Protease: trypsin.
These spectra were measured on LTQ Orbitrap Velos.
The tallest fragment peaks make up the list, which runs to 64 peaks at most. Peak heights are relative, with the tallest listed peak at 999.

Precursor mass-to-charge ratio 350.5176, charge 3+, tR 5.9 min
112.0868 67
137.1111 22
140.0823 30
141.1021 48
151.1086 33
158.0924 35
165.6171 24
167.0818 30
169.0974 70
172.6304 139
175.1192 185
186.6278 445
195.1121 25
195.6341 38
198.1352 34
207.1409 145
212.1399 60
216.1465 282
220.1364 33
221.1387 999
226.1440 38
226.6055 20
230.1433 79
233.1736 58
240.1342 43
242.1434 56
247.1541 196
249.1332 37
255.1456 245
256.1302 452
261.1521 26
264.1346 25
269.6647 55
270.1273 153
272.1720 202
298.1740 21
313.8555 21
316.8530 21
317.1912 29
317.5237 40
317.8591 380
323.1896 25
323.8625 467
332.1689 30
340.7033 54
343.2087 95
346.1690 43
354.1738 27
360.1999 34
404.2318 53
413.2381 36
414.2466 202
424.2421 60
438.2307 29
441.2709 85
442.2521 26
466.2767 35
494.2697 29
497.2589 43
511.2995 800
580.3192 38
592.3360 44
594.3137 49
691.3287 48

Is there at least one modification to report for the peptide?
Yes, it is modified: an iTRAQ 4-plex tag on the N-terminus and phosphorylation on S3.

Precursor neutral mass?
In daltons, 1048.531, from (m/z − 1.00728) × 3.

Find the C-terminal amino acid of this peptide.
It is arginine (R).

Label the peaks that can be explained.
175.1192 (y1+ +R), 272.1720 (y2+ +P), 343.2087 (y3+ +A), 414.2466 (y4+ +A), 511.2995 (y5+ +P), 216.1465 (b1+ +(itraq4)-A), 186.6278 (b2++ +R), 270.1273 (b3++ +S(ph)), 354.1738 (b5++ +PA), 158.0924 (y1-NH3+), 255.1456 (y2-NH3+), 494.2697 (y5-NH3+), 580.3192 (y6-H3PO4+), 441.2709 (b3-H3PO4+), 221.1387 (b3-H3PO4++), 269.6647 (b4-H3PO4++), 340.7033 (b6-H3PO4++), 317.8591 (precursor-H3PO4+++), 141.1021 (int. PA-CO), 169.0974 (int. PA), 240.1342 (int. PAA), 112.0868 (R-NH3 immonium)

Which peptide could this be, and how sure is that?
(itraq4)-ARS(ph)PAAPR (0.99)